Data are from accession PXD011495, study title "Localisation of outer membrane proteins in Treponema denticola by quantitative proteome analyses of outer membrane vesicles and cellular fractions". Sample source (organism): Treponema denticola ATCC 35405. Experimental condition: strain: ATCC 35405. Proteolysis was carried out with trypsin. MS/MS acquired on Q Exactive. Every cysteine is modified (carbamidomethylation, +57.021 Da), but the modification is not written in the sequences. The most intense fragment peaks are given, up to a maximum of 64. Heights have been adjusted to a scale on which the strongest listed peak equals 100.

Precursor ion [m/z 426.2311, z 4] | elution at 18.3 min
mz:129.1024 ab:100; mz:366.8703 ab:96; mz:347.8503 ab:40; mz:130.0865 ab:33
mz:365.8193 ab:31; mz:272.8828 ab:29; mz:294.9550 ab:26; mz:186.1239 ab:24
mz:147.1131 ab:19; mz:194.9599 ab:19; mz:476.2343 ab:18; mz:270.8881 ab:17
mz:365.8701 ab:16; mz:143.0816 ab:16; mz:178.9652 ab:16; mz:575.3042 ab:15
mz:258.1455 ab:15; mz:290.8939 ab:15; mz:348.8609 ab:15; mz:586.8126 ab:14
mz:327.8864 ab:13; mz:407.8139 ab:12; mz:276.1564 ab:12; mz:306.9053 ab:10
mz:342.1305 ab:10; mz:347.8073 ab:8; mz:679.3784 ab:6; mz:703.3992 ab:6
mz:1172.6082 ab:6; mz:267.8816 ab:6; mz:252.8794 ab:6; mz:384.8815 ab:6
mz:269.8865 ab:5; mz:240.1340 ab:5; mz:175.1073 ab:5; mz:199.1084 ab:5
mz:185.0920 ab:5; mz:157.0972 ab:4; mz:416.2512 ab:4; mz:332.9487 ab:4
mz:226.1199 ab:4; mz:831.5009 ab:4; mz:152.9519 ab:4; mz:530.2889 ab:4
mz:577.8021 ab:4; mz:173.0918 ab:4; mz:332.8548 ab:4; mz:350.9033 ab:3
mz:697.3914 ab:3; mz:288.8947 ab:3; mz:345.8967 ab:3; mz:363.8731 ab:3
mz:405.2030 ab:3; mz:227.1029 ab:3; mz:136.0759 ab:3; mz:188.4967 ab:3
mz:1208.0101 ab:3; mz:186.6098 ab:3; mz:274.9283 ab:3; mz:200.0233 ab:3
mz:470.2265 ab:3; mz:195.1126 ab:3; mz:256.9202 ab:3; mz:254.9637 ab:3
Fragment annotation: y1 +K (147.1131), y2 +E (276.1564), y3 +E (405.2030), y4 +A (476.2343), y5 +V (575.3042), y6 +K (703.3992), y7 +K (831.5009), y7++ (416.2512), y10 +PED (1172.6082), y10++ (586.8126), y12++ +GK (679.3784), b2 +AA (143.0816), b6 (530.2889), y1-H2O (129.1024), y1-NH3 (130.0865), y2-H2O (258.1455), y10-H2O++ (577.8021), b3-H2O (226.1199), PED internal (342.1305), KPED internal (470.2265), PEDKKV internal (697.3914)
Interpretation: AATTGKPEDKKVAEEK
Confidence in the match: 0.99
Mods: none; Chemical formula: C72H124N20O27; Mass error: +0.5 ppm; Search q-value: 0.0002; Taxon: Treponema denticola; Observed mass: 1700.895 Da